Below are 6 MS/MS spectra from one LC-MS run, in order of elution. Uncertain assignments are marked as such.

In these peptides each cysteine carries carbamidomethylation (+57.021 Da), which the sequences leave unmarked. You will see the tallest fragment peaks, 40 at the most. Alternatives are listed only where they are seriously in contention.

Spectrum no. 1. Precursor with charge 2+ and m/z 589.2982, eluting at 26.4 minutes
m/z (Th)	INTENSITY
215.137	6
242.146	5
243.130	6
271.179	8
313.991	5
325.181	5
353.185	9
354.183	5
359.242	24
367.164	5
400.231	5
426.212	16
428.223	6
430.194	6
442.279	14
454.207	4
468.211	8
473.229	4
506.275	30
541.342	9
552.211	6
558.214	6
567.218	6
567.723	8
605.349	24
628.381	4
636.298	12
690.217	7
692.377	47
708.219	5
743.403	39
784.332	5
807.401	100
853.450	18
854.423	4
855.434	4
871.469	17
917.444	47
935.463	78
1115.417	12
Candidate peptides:
  EIQDSVM(+15.99)AIR	almost certain, 99%
Calculated monoisotopic mass: 1176.5809 Da
Protein's organism: Caulobacter vibrioides
Stretches of unproven order: E1-I2, A8-R10
Identified fragments: {"807.401": "y7", "935.463": "y8", "917.444": "y8-H2O", "692.377": "y6", "743.403": "y7-CH4SO", "506.275": "y4", "605.349": "y5", "359.242": "y3", "871.469": "y8-CH4SO", "442.279": "y4-CH4SO", "353.185": "b3-H2O", "468.211": "b4-H2O", "271.179": "y2-NH3", "215.137": "a2", "430.194": "internal QDSV", "243.130": "b2", "628.381": "y6-CH4SO"}

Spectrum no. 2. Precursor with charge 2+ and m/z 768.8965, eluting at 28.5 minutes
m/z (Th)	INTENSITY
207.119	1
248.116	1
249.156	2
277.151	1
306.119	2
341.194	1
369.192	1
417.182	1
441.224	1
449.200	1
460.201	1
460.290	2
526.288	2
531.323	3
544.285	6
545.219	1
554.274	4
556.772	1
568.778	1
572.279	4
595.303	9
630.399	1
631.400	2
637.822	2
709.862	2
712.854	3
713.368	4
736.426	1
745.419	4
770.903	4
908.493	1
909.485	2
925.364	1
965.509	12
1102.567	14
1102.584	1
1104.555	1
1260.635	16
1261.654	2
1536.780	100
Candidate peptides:
  IYASHGYDVALTAR	almost certain, 99%
Calculated monoisotopic mass: 1535.7732 Da
Protein's organism: Caulobacter vibrioides
Stretches of unproven order: I1-Y2, L11-R14
Identified fragments: {"1536.780": "parent", "1260.635": "y12", "1102.567": "y10", "965.509": "y9", "595.303": "y11(2+)", "544.285": "a5", "745.419": "y7", "554.274": "b5-H2O", "572.279": "b5", "531.323": "y5", "460.290": "y4", "249.156": "a2", "630.399": "y6", "908.493": "y8", "277.151": "b2"}

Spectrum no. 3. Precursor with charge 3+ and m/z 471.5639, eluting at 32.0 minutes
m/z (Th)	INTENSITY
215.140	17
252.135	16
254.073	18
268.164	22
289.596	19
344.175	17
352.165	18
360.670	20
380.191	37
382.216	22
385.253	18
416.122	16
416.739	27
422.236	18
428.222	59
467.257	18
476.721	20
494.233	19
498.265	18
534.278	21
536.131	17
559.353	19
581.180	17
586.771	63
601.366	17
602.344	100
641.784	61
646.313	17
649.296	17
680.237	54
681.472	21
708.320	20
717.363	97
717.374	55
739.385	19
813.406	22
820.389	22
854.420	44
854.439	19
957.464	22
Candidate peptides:
  LQADMHDIQWR	highly likely, 90%
Calculated monoisotopic mass: 1411.6667 Da
Protein's organism: Caulobacter vibrioides
Stretches of unproven order: L1-D4, I8-R11
Identified fragments: {"602.344": "y4", "717.363": "y5", "641.784": "y10-NH3(2+)", "428.222": "b4", "854.420": "y6", "494.233": "internal HDIQ", "344.175": "y2-NH3"}

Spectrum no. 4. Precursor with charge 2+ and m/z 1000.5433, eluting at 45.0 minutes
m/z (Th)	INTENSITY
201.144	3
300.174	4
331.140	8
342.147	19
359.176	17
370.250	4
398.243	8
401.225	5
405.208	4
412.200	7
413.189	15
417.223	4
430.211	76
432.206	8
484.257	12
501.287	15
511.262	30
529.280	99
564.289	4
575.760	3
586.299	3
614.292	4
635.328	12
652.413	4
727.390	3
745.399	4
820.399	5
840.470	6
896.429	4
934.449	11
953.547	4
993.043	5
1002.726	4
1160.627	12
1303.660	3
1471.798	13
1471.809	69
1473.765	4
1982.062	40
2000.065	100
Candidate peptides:
  QVMAVPTILLNGQAFGQGR	almost certain, 99%
Calculated monoisotopic mass: 1999.0673 Da
Protein's organism: Caulobacter vibrioides
Stretches of unproven order: Q1-M3, P6-T7, G12-Q13, G16-R19
Identified fragments: {"2000.065": "parent", "529.280": "b5", "430.211": "b4", "511.262": "b5-H2O", "342.147": "b3-NH3", "359.176": "b3", "501.287": "a5", "413.189": "b4-NH3", "1471.798": "y14", "635.328": "y6", "1160.627": "y11", "934.449": "y9", "398.243": "internal LLNG", "412.200": "b4-H2O", "840.470": "b8", "401.225": "internal VMAV", "820.399": "y8", "953.547": "b9", "564.289": "y5", "417.223": "y4", "727.390": "b7"}

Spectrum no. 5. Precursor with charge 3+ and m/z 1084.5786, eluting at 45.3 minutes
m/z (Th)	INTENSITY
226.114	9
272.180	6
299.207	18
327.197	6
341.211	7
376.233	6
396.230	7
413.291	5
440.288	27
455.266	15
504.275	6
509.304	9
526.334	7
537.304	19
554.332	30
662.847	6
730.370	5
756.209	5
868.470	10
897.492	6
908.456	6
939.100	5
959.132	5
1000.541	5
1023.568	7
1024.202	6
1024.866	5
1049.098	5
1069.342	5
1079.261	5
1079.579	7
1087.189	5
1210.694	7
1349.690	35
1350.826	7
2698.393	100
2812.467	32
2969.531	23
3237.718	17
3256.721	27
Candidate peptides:
  IAVGVNPPYDLNAIIEIPQGGEPVKYEIDK	about even, 60%
Identified fragments: {"2698.393": "y24", "1349.690": "y24(2+)", "2812.467": "y25", "554.332": "b6", "440.288": "b5", "537.304": "b6-NH3", "526.334": "a6", "504.275": "y4", "730.370": "y13(2+)"}

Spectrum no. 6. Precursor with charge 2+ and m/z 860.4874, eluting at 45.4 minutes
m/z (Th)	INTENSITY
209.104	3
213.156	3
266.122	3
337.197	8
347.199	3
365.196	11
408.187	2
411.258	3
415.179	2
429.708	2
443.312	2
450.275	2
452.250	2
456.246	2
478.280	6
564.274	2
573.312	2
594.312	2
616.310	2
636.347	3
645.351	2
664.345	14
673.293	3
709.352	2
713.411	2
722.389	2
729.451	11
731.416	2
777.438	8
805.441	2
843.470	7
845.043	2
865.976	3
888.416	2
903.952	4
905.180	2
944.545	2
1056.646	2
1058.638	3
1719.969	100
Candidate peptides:
  AHGVIDAIVDPLTSALK	highly likely, 90%
Calculated monoisotopic mass: 1718.9567 Da
Protein's organism: Caulobacter vibrioides
Stretches of unproven order: A1-H2, D6-A7, V9-D10, P11-K17
Identified fragments: {"1719.969": "parent", "664.345": "b7", "365.196": "b4", "729.451": "y7", "777.438": "b8", "337.197": "a4", "478.280": "b5", "266.122": "b3", "209.104": "b2", "636.347": "a7", "1056.646": "y10"}

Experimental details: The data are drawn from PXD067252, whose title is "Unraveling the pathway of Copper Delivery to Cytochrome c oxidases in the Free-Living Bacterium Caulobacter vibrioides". Material from Caulobacter vibrioides NA1000 was analysed. Sample details: strain: NA1000; material: whole cells. Proteins were digested with trypsin. Spectrometer: timsTOF Pro.